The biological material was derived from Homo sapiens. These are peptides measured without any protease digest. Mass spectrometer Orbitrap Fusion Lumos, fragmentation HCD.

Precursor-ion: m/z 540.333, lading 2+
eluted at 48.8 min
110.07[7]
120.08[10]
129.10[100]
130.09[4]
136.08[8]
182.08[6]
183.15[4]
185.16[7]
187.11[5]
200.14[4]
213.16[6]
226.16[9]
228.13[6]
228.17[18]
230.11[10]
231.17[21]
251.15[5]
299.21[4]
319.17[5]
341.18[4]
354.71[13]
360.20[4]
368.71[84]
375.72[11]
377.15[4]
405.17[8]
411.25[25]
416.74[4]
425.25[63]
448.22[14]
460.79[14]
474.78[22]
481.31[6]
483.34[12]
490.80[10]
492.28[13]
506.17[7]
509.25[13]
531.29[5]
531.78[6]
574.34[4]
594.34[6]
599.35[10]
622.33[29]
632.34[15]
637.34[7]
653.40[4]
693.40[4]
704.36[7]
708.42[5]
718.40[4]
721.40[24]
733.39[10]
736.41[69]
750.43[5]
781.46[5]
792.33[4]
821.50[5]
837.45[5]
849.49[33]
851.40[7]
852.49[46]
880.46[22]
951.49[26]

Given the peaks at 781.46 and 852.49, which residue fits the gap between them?
The peaks are 71.03 apart, matching alanine (A) with residue mass 71.04.

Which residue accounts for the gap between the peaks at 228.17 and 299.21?
The separation is 71.04, consistent with alanine (A) at residue mass 71.04.

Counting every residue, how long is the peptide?
Peptide length = 10 residues.

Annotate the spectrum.
ion	m/z
immonium H	110.07
y_2-H2O	213.16
b_2	228.17
int. QT	230.11
y_2	231.17
int. HI	251.15
b_3	299.21
b_7-NH3²⁺	360.20
b_7²⁺	368.71
b_8-NH3²⁺	416.74
b_8²⁺	425.25
b_9²⁺	474.78
y_4	481.31
y_9²⁺	490.80
b_6	599.35
y_6	653.40
a_7	708.42
b_7-H2O	718.40
b_7	736.41
y_7	781.46
a_8	821.50
b_8	849.49
y_8	852.49

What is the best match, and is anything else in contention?
VKAQTAHIVL (secure)
Further peaks fit a co-eluting peptide: KAFTPFSGPK, 2+, precursor 540.30. Ions: b_2 200.14, y_6 632.34, y_7 733.39, y_8 880.46, y_9 951.49